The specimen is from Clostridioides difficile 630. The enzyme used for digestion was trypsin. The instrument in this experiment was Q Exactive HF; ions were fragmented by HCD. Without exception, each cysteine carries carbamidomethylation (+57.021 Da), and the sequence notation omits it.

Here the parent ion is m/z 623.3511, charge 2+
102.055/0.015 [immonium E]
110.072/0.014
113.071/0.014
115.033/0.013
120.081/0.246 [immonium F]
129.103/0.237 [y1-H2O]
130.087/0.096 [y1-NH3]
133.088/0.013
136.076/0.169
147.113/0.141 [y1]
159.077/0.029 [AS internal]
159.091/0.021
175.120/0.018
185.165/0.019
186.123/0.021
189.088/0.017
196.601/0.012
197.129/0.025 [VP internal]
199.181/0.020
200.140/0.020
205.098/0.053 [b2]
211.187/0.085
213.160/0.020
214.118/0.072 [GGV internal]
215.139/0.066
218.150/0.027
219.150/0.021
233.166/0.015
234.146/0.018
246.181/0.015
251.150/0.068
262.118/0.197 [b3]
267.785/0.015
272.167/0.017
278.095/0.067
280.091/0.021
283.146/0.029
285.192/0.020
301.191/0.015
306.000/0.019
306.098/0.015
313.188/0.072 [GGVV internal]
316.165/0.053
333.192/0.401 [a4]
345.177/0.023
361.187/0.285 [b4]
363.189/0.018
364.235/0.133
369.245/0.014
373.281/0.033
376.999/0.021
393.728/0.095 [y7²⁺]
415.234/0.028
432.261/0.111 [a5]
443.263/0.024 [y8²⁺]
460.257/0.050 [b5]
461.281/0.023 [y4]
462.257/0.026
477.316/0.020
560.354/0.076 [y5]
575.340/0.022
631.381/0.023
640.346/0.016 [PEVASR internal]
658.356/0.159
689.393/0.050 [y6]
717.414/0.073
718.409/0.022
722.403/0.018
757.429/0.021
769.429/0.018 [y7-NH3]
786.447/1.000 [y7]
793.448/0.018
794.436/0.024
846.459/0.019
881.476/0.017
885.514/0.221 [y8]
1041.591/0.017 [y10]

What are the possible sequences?
FGGVVPEVASRK - very strong

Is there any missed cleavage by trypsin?
1: after R11.

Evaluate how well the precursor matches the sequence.
Theory gives m/z 623.3511; the error is then -0.1 ppm.

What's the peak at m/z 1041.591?
The ion observed at m/z 1041.591 is y10. It represents the last 10 residues (GVVPEVASRK), charge 1+.